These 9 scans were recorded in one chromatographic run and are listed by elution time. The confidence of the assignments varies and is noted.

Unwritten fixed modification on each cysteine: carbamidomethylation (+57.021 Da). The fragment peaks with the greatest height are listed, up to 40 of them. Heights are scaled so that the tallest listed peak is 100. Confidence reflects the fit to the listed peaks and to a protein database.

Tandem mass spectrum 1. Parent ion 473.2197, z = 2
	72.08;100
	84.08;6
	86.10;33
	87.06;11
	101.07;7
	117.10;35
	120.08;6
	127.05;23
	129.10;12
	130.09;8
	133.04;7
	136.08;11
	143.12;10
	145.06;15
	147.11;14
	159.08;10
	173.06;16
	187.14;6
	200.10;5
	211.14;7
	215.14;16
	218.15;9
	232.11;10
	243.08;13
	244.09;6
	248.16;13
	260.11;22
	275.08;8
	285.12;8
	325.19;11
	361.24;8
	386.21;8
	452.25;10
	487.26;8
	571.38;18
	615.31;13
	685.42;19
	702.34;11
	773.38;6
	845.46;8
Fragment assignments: 147.11 y1, 218.15 y2, 452.25 y4, 615.31 y5, 702.34 y6, 773.38 y7, 173.06 b2, 244.09 b3, 129.10 y1-H2O, 130.09 y1-NH3, 145.06 a2, 84.08 immonium K-NH3, 120.08 immonium F, 136.08 immonium Y
Candidates, best first:
- GDASYSFAK	almost certain
Theoretical neutral mass: 944.4240 Da; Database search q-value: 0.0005; Specificity: one end was not made by the enzyme; Order taken from the database: G1-D2, S6-F7

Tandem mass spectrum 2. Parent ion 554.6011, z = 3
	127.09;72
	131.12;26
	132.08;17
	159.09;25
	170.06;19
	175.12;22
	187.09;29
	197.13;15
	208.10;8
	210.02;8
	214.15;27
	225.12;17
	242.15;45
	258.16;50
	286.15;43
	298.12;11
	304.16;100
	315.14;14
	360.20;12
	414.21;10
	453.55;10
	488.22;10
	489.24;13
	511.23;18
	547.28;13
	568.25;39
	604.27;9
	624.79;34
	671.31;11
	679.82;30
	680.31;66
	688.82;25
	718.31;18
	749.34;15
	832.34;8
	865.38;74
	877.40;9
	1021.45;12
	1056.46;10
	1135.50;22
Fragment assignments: none
Candidates, best first: no reliable match

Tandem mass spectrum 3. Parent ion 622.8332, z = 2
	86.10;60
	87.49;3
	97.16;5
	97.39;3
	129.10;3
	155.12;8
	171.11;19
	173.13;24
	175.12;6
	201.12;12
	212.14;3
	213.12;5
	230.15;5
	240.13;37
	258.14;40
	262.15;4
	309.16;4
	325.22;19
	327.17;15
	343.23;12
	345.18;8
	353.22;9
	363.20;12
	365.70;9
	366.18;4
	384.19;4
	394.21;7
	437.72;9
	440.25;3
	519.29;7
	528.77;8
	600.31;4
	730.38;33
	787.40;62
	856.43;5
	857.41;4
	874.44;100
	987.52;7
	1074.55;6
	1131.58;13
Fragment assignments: 175.12 y1, 262.15 y2, 363.20 y3, 519.29 y5, 730.38 y7, 365.70 y7++, 787.40 y8, 394.21 y8++, 874.44 y9, 437.72 y9++, 987.52 y10, 1074.55 y11, 1131.58 y12, 171.11 b2, 258.14 b3, 856.43 y9-H2O, 857.41 y9-NH3, 528.77 y11-H2O++, 240.13 b3-H2O, 353.22 b4-H2O, 440.25 b5-H2O, 230.15 a3, 173.13 internal SI-CO, 201.12 internal SI, 345.18 internal GSIS, 86.10 immonium L/I
Candidates, best first:
- IGSISGPNGVTSR	almost certain
Theoretical neutral mass: 1243.6521 Da; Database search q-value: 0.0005; Specificity: one end was not made by the enzyme; Order taken from the database: P7-N8, G9-V10

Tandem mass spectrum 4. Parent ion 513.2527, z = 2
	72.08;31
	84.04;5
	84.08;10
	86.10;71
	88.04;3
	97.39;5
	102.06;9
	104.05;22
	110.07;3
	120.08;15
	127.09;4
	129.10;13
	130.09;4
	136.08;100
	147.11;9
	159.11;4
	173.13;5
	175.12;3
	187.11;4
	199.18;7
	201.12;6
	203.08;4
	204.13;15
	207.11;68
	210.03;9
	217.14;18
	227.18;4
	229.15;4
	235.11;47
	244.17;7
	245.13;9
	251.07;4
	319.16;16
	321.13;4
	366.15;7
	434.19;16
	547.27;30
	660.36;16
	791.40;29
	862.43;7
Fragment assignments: none
Candidates, best first: no peptide assigned

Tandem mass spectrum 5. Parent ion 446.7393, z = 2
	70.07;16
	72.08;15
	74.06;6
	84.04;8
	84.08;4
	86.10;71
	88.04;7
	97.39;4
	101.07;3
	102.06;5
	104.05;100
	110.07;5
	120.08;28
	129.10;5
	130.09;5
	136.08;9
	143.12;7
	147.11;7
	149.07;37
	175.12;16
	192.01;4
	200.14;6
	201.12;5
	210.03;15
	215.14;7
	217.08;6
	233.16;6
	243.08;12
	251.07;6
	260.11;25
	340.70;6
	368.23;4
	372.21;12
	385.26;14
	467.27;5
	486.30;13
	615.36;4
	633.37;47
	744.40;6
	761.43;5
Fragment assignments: 175.12 y1, 385.26 y3, 486.30 y4, 633.37 y5, 761.43 y6, 260.11 b2, 368.23 y3-NH3, 615.36 y5-H2O, 744.40 y6-NH3, 372.21 y6-H2O++, 243.08 b2-NH3, 70.07 immonium P, 74.06 immonium T, 84.04 immonium Q-NH3, 86.10 immonium L/I, 101.07 immonium Q, 104.05 immonium M, 120.08 immonium F
Candidates, best first:
- MQFTPIR	almost certain
Theoretical neutral mass: 891.4637 Da; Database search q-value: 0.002; Specificity: one end was not made by the enzyme; Order taken from the database: P5-I6

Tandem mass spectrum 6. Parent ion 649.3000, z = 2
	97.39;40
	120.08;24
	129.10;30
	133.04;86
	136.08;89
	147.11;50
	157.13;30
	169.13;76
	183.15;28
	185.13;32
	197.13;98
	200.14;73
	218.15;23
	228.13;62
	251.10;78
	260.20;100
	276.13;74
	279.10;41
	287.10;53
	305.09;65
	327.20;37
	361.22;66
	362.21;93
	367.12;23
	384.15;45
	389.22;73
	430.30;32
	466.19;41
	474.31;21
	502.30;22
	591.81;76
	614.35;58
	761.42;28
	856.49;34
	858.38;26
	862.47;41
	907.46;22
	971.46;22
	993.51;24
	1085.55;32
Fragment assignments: none
Candidates, best first: no reliable match

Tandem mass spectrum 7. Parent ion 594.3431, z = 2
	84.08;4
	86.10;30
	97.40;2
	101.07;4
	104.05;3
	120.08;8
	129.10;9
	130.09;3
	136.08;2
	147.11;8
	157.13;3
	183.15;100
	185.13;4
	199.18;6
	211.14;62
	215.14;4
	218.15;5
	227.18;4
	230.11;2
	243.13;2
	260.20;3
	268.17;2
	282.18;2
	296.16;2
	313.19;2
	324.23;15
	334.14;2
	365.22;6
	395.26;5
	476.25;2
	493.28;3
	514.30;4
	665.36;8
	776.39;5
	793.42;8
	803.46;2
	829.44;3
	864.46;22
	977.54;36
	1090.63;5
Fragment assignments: 147.11 y1, 218.15 y2, 365.22 y3, 493.28 y4, 665.36 y6, 793.42 y7, 864.46 y8, 977.54 y9, 1090.63 y10, 211.14 b2, 324.23 b3, 395.26 b4, 129.10 y1-H2O, 130.09 y1-NH3, 476.25 y4-NH3, 776.39 y7-NH3, 183.15 a2, 157.13 internal LA-CO, 185.13 internal LA, 199.18 internal IL-CO, 227.18 internal IL, 230.11 internal TQ, 313.19 internal LAQ, 84.08 immonium K-NH3, 86.10 immonium L/I, 101.07 immonium Q, 120.08 immonium F
Candidates, best first:
- PILAQATQFAK	almost certain
Theoretical neutral mass: 1186.6710 Da; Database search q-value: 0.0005; Order taken from the database: A6-T7

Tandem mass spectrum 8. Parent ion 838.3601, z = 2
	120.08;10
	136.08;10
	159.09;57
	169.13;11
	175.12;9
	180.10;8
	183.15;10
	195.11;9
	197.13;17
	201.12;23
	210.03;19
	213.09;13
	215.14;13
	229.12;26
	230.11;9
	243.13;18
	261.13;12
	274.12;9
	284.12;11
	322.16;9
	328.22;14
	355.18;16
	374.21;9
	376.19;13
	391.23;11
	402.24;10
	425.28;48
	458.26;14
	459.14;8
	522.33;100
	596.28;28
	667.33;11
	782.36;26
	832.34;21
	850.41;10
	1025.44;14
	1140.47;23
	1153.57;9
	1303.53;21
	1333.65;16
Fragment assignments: 175.12 y1, 376.19 y3, 596.28 y5, 782.36 y6, 1025.44 y8, 1140.47 y9, 1303.53 y10, 355.18 b3-H2O, 136.08 immonium Y, 159.09 immonium W
Candidates, best first:
- VSWYDNEWGYSNR	almost certain
Theoretical neutral mass: 1674.7063 Da; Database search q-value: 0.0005; Specificity: one end was not made by the enzyme; Order taken from the database: V1-W3, N6-E7, G9-Y10, S11-N12

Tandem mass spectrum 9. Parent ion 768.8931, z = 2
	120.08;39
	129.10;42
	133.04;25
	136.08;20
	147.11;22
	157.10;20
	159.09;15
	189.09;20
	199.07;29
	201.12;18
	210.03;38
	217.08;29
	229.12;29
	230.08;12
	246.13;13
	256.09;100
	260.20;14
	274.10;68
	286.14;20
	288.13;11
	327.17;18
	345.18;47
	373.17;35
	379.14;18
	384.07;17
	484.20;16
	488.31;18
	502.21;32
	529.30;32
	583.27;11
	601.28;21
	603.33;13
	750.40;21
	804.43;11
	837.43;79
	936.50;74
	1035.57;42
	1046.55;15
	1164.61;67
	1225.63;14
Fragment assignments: none
Candidates, best first: no peptide assigned

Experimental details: The protease here was trypsin. Note that the data were acquired on Q Exactive with HCD fragmentation.